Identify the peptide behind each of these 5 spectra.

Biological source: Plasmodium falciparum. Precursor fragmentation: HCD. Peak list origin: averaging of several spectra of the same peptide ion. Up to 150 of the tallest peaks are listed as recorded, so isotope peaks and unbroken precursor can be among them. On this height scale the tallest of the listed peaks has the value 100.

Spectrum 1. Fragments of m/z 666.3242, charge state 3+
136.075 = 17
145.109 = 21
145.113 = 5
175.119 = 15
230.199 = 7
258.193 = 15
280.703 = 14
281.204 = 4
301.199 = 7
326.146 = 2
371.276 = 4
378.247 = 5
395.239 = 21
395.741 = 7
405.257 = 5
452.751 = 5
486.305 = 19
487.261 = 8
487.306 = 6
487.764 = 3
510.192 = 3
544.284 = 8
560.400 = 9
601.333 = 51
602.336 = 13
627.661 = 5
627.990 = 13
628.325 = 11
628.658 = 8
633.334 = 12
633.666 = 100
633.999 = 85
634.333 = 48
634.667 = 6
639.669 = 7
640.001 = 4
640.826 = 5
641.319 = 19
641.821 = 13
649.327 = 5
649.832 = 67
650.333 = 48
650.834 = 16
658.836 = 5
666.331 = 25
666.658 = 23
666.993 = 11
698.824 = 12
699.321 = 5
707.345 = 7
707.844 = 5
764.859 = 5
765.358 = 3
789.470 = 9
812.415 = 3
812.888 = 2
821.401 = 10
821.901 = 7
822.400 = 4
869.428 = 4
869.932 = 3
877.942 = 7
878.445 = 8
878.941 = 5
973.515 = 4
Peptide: (itraq4)-IIDDPNNS(ph)DNDIK(itraq4)R - 99%
Mods: an iTRAQ 4-plex tag on the N-terminus, phosphorylation on S8 and an iTRAQ 4-plex tag on K13 | Explained intensity: 80% | Backbone bonds with an ion: 8 of 13
Assigned peaks: 145.109 [cleaved tag] | 175.119 [y1] | 230.199 [a1] | 258.193 [b1] | 280.703 [y3++] | 281.204 [y3++ 13C] | 326.146 [int(PNN)] | 371.276 [b2] | 395.239 [y5++] | 395.741 [y5++ 13C] | 452.751 [y6++] | 486.305 [b3] | 487.261 [y7-H3PO4++] | 487.306 [b3 13C] | 487.764 [y7-H3PO4++ 13C] | 544.284 [y8-H3PO4++] | 560.400 [y3] | 601.333 [b4] | 602.336 [b4 13C] | 633.666 [parent-H3PO4+++] | 633.999 [parent-H3PO4+++ 13C] | 634.333 [parent-H3PO4+++ 13C2] | 634.667 [parent-H3PO4+++ 13C3] | 649.832 [y10-H3PO4++] | 650.333 [y10-H3PO4++ 13C] | 650.834 [y10-H3PO4++ 13C2] | 666.331 [parent+++] | 666.658 [parent+++ 13C] | 666.993 [parent+++ 13C2] | 698.824 [y10++] | 699.321 [y10++ 13C] | 707.345 [y11-H3PO4++] | 707.844 [y11-H3PO4++ 13C] | 764.859 [y12-H3PO4++] | 765.358 [y12-H3PO4++ 13C] | 789.470 [y5] | 821.401 [y13-H3PO4++] | 821.901 [y13-H3PO4++ 13C] | 822.400 [y13-H3PO4++ 13C2] | 973.515 [y7-H3PO4]

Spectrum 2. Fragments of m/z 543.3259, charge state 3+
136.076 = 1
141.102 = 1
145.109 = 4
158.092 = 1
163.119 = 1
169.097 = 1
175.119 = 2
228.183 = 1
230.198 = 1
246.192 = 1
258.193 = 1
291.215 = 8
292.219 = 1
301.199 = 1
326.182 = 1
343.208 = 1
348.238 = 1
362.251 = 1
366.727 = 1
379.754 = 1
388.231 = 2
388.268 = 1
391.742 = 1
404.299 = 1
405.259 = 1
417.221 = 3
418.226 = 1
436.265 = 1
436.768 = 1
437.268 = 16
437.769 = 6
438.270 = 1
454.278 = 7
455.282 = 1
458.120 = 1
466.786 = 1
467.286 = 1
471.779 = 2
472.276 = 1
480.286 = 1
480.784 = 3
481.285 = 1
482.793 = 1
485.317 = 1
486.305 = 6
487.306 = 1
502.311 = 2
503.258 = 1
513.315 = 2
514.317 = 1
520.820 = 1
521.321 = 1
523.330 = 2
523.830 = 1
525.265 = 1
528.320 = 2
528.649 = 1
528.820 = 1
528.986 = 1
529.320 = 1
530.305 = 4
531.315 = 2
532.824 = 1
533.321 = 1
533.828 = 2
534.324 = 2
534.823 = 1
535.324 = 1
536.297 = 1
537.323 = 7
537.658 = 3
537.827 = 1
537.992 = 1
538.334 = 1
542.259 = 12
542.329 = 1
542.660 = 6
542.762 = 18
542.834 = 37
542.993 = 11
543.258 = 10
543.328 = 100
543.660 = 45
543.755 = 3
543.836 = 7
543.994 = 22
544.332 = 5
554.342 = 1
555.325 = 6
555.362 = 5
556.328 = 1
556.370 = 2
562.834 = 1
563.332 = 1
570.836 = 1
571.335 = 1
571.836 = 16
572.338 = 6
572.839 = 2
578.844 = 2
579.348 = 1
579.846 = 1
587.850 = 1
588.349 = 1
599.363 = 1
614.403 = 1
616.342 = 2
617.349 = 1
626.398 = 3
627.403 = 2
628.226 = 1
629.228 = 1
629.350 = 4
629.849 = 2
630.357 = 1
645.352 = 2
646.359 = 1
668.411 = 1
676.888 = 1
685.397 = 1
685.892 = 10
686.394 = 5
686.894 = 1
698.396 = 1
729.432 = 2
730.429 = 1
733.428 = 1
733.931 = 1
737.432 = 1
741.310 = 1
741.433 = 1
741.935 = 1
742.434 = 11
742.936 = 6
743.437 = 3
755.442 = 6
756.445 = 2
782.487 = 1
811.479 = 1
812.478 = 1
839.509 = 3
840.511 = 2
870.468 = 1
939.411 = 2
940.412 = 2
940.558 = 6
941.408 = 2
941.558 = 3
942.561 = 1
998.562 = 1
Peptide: (itraq4)-IIDK(itraq4)DSLTYK(itraq4) - 99%
Mods: an iTRAQ 4-plex tag on the N-terminus, an iTRAQ 4-plex tag on K4 and an iTRAQ 4-plex tag on K10 | Explained intensity: 59% | Backbone bonds with an ion: 9 of 9
Assigned peaks: 136.076 [Imm-Y] | 145.109 [cleaved tag] | 230.198 [a1] | 258.193 [b1] | 291.215 [y1] | 292.219 [y1 13C] | 379.754 [b4++] | 388.231 [int(DK(itraq4))] | 436.265 [y2-H2O] | 437.268 [b5++] | 437.769 [b5++ 13C] | 438.270 [b5++ 13C2] | 454.278 [y2] | 455.282 [y2 13C] | 471.779 [b6-H2O++] | 472.276 [b6-H2O++ 13C] | 480.784 [b6++] | 481.285 [b6++ 13C] | 486.305 [b3] | 487.306 [b3 13C] | 503.258 [int(DK(itraq4)D)] | 528.320 [b7-H2O++] | 528.820 [b7-H2O++ 13C] | 529.320 [b7-H2O++ 13C2] | 537.323 [b7++] | 537.827 [b7++ 13C] | 538.334 [b7++ 13C2] | 543.328 [parent+++] | 543.660 [parent+++ 13C] | 543.994 [parent+++ 13C2] | 544.332 [parent+++ 13C3] | 555.325 [y3] | 556.328 [y3 13C] | 562.834 [y7-H2O++] | 563.332 [y7-H2O++ 13C] | 571.836 [y7++] | 572.338 [y7++ 13C] | 572.839 [y7++ 13C2] | 578.844 [b8-H2O++] | 579.348 [b8-H2O++ 13C] | 579.846 [b8-H2O++ 13C2] | 587.850 [b8++] | 588.349 [int(K(itraq4)DSL)] | 616.342 [int(IDK(itraq4)D)] | 617.349 [int(IDK(itraq4)D) 13C] | 629.350 [y8++] | 629.849 [y8++ 13C] | 630.357 [y8++ 13C2] | 668.411 [y4] | 676.888 [y9-H2O++] | 685.892 [y9++] | 686.394 [y9++ 13C] | 686.894 [y9++ 13C2] | 737.432 [y5-H2O] | 755.442 [y5] | 756.445 [y5 13C] | 870.468 [y6]

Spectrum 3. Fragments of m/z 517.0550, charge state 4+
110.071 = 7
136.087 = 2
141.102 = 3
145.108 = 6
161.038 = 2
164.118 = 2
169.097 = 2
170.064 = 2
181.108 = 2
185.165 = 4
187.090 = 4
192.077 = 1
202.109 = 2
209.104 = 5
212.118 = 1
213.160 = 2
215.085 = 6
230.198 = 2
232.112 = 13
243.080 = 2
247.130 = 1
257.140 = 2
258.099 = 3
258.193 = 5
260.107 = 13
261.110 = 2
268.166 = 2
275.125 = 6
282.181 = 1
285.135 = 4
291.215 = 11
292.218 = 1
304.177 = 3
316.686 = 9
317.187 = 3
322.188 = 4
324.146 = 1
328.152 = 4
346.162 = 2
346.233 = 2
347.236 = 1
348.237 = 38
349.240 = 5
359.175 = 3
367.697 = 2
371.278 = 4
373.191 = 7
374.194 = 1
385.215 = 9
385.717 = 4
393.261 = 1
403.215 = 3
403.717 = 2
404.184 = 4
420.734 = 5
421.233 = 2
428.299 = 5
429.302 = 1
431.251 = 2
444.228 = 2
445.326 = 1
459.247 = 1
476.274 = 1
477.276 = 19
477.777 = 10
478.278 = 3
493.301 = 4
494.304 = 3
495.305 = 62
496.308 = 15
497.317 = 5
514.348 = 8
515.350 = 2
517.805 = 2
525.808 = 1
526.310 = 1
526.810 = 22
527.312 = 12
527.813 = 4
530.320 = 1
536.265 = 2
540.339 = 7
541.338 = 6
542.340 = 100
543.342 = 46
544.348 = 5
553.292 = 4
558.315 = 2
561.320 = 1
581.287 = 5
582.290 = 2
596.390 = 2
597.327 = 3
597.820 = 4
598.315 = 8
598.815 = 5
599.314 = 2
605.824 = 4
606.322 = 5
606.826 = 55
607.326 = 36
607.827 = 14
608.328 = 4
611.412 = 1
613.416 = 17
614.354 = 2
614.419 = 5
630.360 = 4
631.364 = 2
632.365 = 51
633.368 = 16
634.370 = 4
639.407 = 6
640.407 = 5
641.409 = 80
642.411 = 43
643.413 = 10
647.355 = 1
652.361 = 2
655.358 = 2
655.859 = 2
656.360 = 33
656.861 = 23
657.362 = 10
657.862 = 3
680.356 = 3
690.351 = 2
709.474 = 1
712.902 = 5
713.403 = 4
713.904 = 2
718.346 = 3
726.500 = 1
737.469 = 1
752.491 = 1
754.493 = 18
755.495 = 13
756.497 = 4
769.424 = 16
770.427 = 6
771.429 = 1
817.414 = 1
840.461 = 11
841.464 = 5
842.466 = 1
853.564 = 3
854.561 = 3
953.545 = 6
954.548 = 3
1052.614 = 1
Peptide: (itraq4)-LLGNVLVC(cam)VLAHHFGK(itraq4) - 99%
Mods: an iTRAQ 4-plex tag on the N-terminus, carbamidomethylation on C8 and an iTRAQ 4-plex tag on K16 | Explained intensity: 87% | Backbone bonds with an ion: 15 of 15
Assigned peaks: 110.071 [Imm-H] | 145.108 [cleaved tag] | 181.108 [int(AH-CO)] | 185.165 [int(VL-CO)] | 209.104 [int(AH)] | 213.160 [int(VL)] | 230.198 [a1] | 232.112 [int(VC(cam)-CO)] | 247.130 [int(HH-CO)] | 257.140 [int(HF-CO)] | 258.193 [b1] | 260.107 [int(VC(cam))] | 261.110 [int(VC(cam)) 13C] | 275.125 [int(HH)] | 285.135 [int(HF)] | 291.215 [y1] | 292.218 [y1 13C] | 316.686 [y4++] | 317.187 [y4++ 13C] | 322.188 [int(LAH)] | 346.162 [int(AHH)] | 348.237 [y2] | 349.240 [y2 13C] | 359.175 [int(VC(cam)V)] | 371.278 [b2] | 373.191 [int(LVC(cam))] | 374.194 [int(LVC(cam)) 13C] | 385.215 [y5++] | 385.717 [y5++ 13C] | 420.734 [y6++] | 421.233 [y6++ 13C] | 428.299 [b3] | 429.302 [b3 13C] | 444.228 [int(C(cam)VLA)] | 459.247 [int(LAHH)] | 477.276 [y7++] | 477.777 [y7++ 13C] | 478.278 [y7++ 13C2] | 495.305 [y3] | 496.308 [y3 13C] | 497.317 [y3 13C2] | 514.348 [a4] | 515.350 [a4 13C] | 526.810 [y8++] | 527.312 [y8++ 13C] | 527.813 [y8++ 13C2] | 542.340 [b4] | 543.342 [b4 13C] | 544.348 [b4 13C2] | 598.315 [y9-NH3++] | 598.815 [y9-NH3++ 13C] | 599.314 [y9-NH3++ 13C2] | 606.826 [y9++] | 607.326 [y9++ 13C] | 607.827 [y9++ 13C2] | 608.328 [y9++ 13C3] | 613.416 [a5] | 614.354 [y4-H2O] | 614.419 [a5 13C] | 632.365 [y4] | 633.368 [y4 13C] | 634.370 [y4 13C2] | 641.409 [b5] | 642.411 [b5 13C] | 643.413 [b5 13C2] | 656.360 [y10++] | 656.861 [y10++ 13C] | 657.362 [y10++ 13C2] | 657.862 [y10++ 13C3] | 712.902 [y11++] | 713.403 [y11++ 13C] | 713.904 [y11++ 13C2] | 726.500 [a6] | 737.469 [b6-NH3] | 754.493 [b6] | 755.495 [b6 13C] | 756.497 [b6 13C2] | 769.424 [y5] | 770.427 [y5 13C] | 771.429 [y5 13C2] | 840.461 [y6] | 841.464 [y6 13C] | 842.466 [y6 13C2] | 853.564 [b7] | 854.561 [b7 13C] | 953.545 [y7] | 954.548 [y7 13C] | 1052.614 [y8]

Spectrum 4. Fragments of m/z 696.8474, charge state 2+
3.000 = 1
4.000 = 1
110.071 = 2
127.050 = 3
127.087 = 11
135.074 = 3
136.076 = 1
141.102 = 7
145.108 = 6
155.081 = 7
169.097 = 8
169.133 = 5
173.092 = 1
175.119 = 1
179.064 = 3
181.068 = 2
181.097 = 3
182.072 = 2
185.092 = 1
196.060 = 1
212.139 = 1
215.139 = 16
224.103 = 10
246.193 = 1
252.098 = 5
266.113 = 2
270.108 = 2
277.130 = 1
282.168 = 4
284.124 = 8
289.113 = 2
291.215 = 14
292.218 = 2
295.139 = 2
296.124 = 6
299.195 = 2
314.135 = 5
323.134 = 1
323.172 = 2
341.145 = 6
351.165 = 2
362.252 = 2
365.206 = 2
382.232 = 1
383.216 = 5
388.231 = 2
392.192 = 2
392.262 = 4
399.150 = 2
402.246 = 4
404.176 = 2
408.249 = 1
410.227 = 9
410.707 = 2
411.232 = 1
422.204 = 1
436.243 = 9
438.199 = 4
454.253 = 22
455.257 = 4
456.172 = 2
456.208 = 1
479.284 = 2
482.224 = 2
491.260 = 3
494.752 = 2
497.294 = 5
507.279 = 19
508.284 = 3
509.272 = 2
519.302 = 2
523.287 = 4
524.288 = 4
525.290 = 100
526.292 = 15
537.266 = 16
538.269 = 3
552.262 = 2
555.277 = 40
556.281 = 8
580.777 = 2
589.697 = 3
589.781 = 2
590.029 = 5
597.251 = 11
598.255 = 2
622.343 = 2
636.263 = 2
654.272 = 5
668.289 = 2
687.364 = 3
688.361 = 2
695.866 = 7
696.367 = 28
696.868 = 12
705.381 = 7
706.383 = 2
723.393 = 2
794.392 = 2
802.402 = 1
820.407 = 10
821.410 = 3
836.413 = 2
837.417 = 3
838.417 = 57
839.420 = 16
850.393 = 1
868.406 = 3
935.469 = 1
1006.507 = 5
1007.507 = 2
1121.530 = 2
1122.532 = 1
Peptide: (itraq4)-HTAAPTDPADGPV - 99%
Mods: an iTRAQ 4-plex tag on the N-terminus | Explained intensity: 71% | Backbone bonds with an ion: 11 of 12
Assigned peaks: 110.071 [Imm-H] | 127.087 [int(GP-CO)] | 141.102 [int(AP-CO)] | 145.108 [cleaved tag] | 155.081 [int(GP)] | 169.097 [int(AP)] | 173.092 [int(TA)] | 215.139 [y2] | 270.108 [int(DGP)] | 282.168 [b1] | 284.124 [int(DPA)] | 296.124 [int(PTD-H2O)] | 314.135 [int(PTD)] | 341.145 [int(PADG)] | 365.206 [b2-H2O] | 383.216 [b2] | 399.150 [int(DPAD)] | 410.707 [b7-H2O++] | 436.243 [b3-H2O] | 438.199 [int(PADGP)] | 454.253 [b3] | 455.257 [b3 13C] | 482.224 [int(PTDPA)] | 494.752 [b9-H2O++] | 497.294 [a4] | 507.279 [b4-H2O] | 508.284 [b4-H2O 13C] | 525.290 [b4] | 526.292 [b4 13C] | 537.266 [y6-H2O] | 538.269 [y6-H2O 13C] | 552.262 [b10-H2O++] | 555.277 [y6] | 556.281 [y6 13C] | 580.777 [b11-H2O++] | 589.781 [b11++] | 597.251 [int(PTDPAD)] | 598.255 [int(PTDPAD) 13C] | 622.343 [b5] | 705.381 [b6-H2O] | 706.383 [b6-H2O 13C] | 723.393 [b6] | 820.407 [b7-H2O] | 821.410 [b7-H2O 13C] | 838.417 [b7] | 839.420 [b7 13C] | 850.393 [y9-H2O] | 868.406 [y9] | 935.469 [b8] | 1006.507 [b9] | 1007.507 [b9 13C] | 1121.530 [b10] | 1122.532 [b10 13C]

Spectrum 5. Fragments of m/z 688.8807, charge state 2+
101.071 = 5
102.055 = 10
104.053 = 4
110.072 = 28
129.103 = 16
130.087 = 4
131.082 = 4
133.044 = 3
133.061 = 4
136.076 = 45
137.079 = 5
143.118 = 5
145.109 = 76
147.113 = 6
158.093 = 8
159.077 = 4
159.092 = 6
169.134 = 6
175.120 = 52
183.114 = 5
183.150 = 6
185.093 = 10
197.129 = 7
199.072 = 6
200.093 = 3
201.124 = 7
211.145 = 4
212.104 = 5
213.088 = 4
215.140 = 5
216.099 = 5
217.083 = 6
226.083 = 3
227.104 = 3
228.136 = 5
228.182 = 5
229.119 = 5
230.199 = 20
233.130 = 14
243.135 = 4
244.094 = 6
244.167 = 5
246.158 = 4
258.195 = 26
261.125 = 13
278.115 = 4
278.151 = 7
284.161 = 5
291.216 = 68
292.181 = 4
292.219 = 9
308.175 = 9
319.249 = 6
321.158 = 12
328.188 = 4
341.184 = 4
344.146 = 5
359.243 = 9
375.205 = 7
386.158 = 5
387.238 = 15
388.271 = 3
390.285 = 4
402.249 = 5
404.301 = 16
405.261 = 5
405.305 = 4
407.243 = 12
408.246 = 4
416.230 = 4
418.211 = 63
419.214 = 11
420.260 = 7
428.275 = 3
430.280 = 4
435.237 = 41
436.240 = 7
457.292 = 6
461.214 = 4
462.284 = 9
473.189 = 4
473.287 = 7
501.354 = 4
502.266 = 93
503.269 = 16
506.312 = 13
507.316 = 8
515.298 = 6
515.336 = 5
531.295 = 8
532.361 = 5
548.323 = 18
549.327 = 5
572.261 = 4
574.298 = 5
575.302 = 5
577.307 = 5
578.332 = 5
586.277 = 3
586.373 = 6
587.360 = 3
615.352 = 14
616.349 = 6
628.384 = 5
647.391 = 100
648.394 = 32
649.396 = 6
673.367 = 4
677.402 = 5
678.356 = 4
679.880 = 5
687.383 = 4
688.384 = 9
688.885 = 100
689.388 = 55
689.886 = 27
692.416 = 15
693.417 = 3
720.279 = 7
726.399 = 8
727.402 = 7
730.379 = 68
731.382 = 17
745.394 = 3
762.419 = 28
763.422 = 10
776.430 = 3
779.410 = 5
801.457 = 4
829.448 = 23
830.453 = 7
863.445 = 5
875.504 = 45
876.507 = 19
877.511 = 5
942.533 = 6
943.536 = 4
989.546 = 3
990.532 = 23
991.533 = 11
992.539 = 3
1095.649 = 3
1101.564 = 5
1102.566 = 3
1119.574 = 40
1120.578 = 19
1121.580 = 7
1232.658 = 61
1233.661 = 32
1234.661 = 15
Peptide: (itraq4)-LEDIDVLPYR - 99%
Mods: an iTRAQ 4-plex tag on the N-terminus | Explained intensity: 65% | Backbone bonds with an ion: 8 of 9
Assigned peaks: 102.055 [Imm-E] | 136.076 [Imm-Y] | 137.079 [Imm-Y 13C] | 145.109 [cleaved tag] | 158.093 [y1-NH3] | 175.120 [y1] | 183.150 [int(LP-CO)] | 201.124 [int(DI-CO)] | 211.145 [int(LP)] | 229.119 [int(DI)] | 230.199 [a1] | 233.130 [int(PY-CO)] | 258.195 [b1] | 261.125 [int(PY)] | 321.158 [y2-NH3] | 328.188 [int(IDV)] | 344.146 [int(DID)] | 359.243 [a2] | 387.238 [b2] | 418.211 [y3-NH3] | 419.214 [y3-NH3 13C] | 435.237 [y3] | 436.240 [y3 13C] | 473.189 [int(EDID)] | 502.266 [b3] | 503.269 [b3 13C] | 531.295 [y4-NH3] | 548.323 [y4] | 549.327 [y4 13C] | 587.360 [a4] | 615.352 [b4] | 616.349 [b4 13C] | 647.391 [y5] | 648.394 [y5 13C] | 649.396 [y5 13C2] | 679.880 [parent-H2O++] | 688.885 [parent++] | 689.388 [parent++ 13C] | 689.886 [parent++ 13C2] | 730.379 [b5] | 731.382 [b5 13C] | 745.394 [y6-NH3] | 762.419 [y6] | 763.422 [y6 13C] | 801.457 [a6] | 829.448 [b6] | 830.453 [b6 13C] | 875.504 [y7] | 876.507 [y7 13C] | 877.511 [y7 13C2] | 942.533 [b7] | 943.536 [b7 13C] | 990.532 [y8] | 991.533 [y8 13C] | 992.539 [y8 13C2] | 1101.564 [y9-H2O] | 1102.566 [y9-H2O 13C] | 1119.574 [y9] | 1120.578 [y9 13C] | 1121.580 [y9 13C2]